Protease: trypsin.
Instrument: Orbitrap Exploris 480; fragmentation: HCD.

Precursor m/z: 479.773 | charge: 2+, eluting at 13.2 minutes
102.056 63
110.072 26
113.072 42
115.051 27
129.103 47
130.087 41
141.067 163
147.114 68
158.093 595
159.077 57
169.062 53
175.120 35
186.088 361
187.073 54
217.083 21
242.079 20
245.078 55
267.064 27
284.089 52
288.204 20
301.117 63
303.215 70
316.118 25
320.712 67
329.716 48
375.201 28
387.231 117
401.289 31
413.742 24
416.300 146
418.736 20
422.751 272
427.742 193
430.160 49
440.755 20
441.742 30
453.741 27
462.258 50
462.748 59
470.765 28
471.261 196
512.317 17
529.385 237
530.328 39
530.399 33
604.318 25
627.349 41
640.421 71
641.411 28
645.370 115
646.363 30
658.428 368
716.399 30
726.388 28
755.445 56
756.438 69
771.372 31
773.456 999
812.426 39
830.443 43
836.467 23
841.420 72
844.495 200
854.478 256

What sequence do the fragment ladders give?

Since the precursor at m/z 479.773 has charge 2+, its neutral mass is 957.531 Da.

From the C-terminus, the y series, with water plus one proton (19.018) as its origin:
y1 147.114: +128.096 = K
y2 303.215: +156.101 = R
y3 416.300: +113.085 = L/I
y4 529.385: +113.085 = L/I
y5 658.428: +129.043 = E
y6 773.456: +115.028 = D
y7 844.495: +71.039 = A
The whole peptide (MH+) lies 114.04 above the last y ion, matching N

The b ladder begins at 1.007 (a proton) and is read from the N-terminus:
b2 186.088: +185.081 = a gap that fits A + N, or G + Q (order open)
b3 301.117: +115.029 = D
b4 430.160: +129.043 = E
b? 812.426: +382.266 = residues left unassigned
From the last b ion up to MH+ less water: 128.10 = K

We match the spectrum to NADELLRK, calculated mass 957.524 Da. Caveat: nothing in these steps tells L from I.

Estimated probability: 0.99
Ion assignments:
* 102.056 = E immonium
* 129.103 = y1-18
* 130.087 = y1-17
* 147.114 = y1
* 158.093 = a2
* 159.077 = internal-AD-28
* 169.062 = b2-17
* 186.088 = b2
* 187.073 = internal-AD
* 217.083 = internal-DE-28
* 245.078 = internal-DE
* 284.089 = b3-17
* 301.117 = b3
* 303.215 = y2
* 316.118 = internal-ADE
* 320.712 = y5-18^2
* 329.716 = y5^2
* 387.231 = y6^2
* 413.742 = y7-18^2
* 416.300 = y3
* 422.751 = y7^2
* 430.160 = b4
* 470.765 = prec-18^2
* 471.261 = prec-17^2
* 529.385 = y4
* 640.421 = y5-18
* 658.428 = y5
* 755.445 = y6-18
* 773.456 = y6
* 812.426 = b7
* 844.495 = y7